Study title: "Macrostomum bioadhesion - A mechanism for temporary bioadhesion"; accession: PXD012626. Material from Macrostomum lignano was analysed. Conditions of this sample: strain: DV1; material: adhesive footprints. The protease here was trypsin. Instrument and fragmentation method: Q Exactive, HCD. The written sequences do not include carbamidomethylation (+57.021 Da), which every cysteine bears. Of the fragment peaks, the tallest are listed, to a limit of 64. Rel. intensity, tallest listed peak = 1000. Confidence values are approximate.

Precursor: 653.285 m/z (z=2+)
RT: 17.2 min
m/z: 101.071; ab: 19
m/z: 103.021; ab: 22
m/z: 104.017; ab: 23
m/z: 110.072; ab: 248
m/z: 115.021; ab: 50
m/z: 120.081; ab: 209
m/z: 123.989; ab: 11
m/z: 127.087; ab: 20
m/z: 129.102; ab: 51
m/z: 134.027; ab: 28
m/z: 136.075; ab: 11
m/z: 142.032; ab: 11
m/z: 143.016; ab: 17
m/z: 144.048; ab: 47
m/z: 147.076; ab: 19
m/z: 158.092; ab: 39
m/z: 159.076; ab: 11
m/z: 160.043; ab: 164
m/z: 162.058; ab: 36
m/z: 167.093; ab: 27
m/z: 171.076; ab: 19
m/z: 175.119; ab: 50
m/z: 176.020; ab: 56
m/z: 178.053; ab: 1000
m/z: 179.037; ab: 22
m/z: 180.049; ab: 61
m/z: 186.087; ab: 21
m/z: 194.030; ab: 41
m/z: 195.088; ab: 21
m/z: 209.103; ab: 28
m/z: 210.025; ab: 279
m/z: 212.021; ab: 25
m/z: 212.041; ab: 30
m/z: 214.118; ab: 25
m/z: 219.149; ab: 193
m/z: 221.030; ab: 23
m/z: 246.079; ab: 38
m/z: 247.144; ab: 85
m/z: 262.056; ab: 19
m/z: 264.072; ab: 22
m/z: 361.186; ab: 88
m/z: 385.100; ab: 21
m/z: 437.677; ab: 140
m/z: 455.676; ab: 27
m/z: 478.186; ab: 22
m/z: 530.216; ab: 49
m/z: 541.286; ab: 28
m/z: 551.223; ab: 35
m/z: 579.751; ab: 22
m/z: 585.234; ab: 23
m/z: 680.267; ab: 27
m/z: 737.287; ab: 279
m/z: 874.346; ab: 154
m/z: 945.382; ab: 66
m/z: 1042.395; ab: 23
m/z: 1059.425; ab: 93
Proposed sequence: FVNAHGEECSR - confident
Monoisotopic mass: 1304.5568 Da; Explained intensity: 46%; Backbone bonds with an ion: 8 of 10; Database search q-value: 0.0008
Marked peaks: imm H at 110.072; imm F at 120.081; y1-NH3 at 158.092; int. HG-CO at 167.093; y1 at 175.119; int. NA at 186.087; int. HG at 195.088; int. AH at 209.103; int. VN at 214.118; a2 at 219.149; b2 at 247.144; b3 at 361.186; y7^2 at 437.677; y9^2 at 530.216; y4 at 551.223; y10^2 at 579.751; y5 at 680.267; y6 at 737.287; y7 at 874.346; y8 at 945.382; y9-NH3 at 1042.395; y9 at 1059.425